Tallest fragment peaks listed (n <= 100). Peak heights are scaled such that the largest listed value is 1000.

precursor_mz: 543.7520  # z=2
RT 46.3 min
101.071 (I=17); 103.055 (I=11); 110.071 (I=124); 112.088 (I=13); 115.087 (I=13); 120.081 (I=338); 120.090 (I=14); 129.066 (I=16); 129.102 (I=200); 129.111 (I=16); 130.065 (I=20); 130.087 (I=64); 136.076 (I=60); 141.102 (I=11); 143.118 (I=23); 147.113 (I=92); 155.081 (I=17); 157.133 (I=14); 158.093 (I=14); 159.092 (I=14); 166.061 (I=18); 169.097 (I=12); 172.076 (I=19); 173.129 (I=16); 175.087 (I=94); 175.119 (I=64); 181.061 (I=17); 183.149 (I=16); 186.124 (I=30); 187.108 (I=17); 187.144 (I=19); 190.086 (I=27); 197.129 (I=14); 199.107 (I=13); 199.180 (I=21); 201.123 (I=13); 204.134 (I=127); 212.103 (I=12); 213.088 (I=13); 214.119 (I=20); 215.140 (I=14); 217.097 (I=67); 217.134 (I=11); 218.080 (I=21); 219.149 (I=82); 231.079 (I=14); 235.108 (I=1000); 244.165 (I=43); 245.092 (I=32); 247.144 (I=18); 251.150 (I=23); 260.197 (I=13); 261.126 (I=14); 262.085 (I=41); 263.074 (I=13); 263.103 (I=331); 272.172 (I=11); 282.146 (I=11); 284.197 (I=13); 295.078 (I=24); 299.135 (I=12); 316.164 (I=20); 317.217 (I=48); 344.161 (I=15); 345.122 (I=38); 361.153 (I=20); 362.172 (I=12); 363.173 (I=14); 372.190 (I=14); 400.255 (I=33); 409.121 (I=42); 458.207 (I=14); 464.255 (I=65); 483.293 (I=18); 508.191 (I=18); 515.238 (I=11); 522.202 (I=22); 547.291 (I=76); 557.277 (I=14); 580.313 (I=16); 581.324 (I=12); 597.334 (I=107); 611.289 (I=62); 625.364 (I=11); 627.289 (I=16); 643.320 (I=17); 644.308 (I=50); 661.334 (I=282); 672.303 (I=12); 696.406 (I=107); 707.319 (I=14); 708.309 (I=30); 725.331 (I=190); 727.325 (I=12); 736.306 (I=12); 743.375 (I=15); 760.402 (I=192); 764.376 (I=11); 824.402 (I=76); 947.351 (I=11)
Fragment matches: 147.113 is y1; 204.134 is y2; 317.217 is y3; 464.255 is y4; 611.289 is y5; 725.331 is y6; 363.173 is y6(2+); 824.402 is y7; 263.103 is b2; 362.172 is b3; 129.102 is y1-18; 130.087 is y1-17; 186.124 is y2-18; 187.108 is y2-17; 400.255 is y4-64; 547.291 is y5-64; 661.334 is y6-64; 708.309 is y6-17; 760.402 is y7-64; 245.092 is b2-18; 344.161 is b3-18; 458.207 is b4-18; 235.108 is a2; 214.119 is internal-VN; 219.149 is internal-FV-28; 247.144 is internal-FV; 261.126 is internal-M[Oxidation]L; 262.085 is internal-NM[Oxidation]; 295.078 is internal-M[Oxidation]M[Oxidation]; 361.153 is internal-VNM[Oxidation]; 409.121 is internal-NM[Oxidation]M[Oxidation]; 508.191 is internal-VNM[Oxidation]M[Oxidation]; 522.202 is internal-NM[Oxidation]M[Oxidation]L; 120.081 is immonium F
Top candidate: DFVNM[Oxidation]M[Oxidation]LGK (confidence 99%)
Formula: C46H75N11O15S2 | Theoretical neutral mass: 1085.4886 Da | Error: +0.8 ppm | Cleavages seen: 7 of 8 | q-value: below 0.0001 | Observed mass: 1085.489 Da | Residues whose order the peaks leave open: D1-F2

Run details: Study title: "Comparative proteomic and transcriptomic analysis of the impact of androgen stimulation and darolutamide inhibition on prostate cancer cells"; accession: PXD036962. This sample is of Homo sapiens origin. Recorded for this sample: strain: VCaP; material: prostate cancer cell line. Digested with trypsin. Spectra from Q Exactive Plus, fragmentation method HCD.